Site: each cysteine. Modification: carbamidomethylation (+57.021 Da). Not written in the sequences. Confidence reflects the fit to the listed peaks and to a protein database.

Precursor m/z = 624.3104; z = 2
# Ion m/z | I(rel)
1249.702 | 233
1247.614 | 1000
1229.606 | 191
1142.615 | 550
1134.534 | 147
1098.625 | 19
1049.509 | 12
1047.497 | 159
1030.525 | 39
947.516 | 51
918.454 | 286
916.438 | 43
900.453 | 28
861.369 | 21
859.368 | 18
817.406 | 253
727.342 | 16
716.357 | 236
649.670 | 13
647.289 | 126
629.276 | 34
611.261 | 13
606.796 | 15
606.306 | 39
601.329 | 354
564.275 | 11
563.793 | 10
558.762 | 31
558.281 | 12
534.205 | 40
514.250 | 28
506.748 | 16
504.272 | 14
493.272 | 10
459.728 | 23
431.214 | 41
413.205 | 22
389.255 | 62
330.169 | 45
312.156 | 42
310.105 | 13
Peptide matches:
1) LSETTDPDK[hydroxyisobutyryl]R | 90%
Modified residues: hydroxyisobutyrylation on K9
Molecular formula: C51H86N14O22
Error: +1.7 ppm
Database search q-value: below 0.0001
Protein match: Cysteine--tRNA ligase, cytoplasmic (Cars1, Q9ER72)
Annotated peaks: precursor 1247.614, y4 601.329, y7 918.454, y6 817.406, y5 716.357, y8 1047.497, y9 1134.534, b6 647.289, y2 389.255, b3 330.169, b3-18 312.156, b4 431.214, b6-18 629.276, y9-18^2 558.762, y7-18 900.453, b5-18 514.250, y7^2 459.728, b4-18 413.205, b8 859.368, y3 504.272

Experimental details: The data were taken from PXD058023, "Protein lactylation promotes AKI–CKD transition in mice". Source species: Mus musculus. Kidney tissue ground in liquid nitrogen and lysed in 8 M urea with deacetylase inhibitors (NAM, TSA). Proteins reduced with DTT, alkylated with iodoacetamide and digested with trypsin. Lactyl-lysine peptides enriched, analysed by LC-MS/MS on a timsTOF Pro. Conditions of this sample: material: kidney. Protease used: trypsin. Note that the instrument was timsTOF Pro. Processing: isotope clusters collapsed and converted to charge 1; other peaks left as measured.